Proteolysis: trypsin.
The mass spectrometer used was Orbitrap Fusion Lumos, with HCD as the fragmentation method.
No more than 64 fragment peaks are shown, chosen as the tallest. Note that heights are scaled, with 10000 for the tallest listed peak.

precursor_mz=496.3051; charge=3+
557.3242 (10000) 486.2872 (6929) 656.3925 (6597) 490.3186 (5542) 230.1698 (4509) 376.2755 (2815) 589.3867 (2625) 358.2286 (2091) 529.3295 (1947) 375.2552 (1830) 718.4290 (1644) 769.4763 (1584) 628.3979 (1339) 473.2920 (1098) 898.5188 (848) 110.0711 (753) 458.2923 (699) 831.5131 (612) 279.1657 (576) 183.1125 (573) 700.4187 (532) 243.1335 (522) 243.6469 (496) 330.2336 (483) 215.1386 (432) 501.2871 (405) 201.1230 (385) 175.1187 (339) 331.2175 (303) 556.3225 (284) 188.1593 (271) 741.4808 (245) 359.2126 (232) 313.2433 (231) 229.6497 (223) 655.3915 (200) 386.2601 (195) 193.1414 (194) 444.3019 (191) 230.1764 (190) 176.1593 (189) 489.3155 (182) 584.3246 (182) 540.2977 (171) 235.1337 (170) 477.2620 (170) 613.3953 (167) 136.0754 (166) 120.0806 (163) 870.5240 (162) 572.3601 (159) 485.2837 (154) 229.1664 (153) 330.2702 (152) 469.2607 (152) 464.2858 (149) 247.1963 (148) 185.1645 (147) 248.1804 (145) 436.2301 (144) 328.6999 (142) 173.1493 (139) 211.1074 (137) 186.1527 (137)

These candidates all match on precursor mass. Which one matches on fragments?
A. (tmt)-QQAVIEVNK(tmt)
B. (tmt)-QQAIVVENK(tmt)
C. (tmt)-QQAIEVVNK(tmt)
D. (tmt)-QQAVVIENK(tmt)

(A)
Looking at matched b and y ions, we get 11 for A, 7 for B, 7 for C and 7 for D.

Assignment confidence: 0.99
Peak identities: 557.3242: b3, 486.2872: b2, 656.3925: b4, 490.3186: y2, 230.1698: intact tag, 376.2755: y1, 589.3867: y3, 358.2286: b1, 529.3295: a3, 718.4290: y4, 769.4763: b5, 628.3979: a4, 473.2920: y2-NH3, 898.5188: b6, 458.2923: a2, 831.5131: y5, 700.4187: y4-H2O, 243.1335: int. IE, 330.2336: a1, 215.1386: int. IE-CO, 741.4808: a5, 540.2977: b3-NH3, 870.5240: a6, 572.3601: y3-NH3, 469.2607: b2-NH3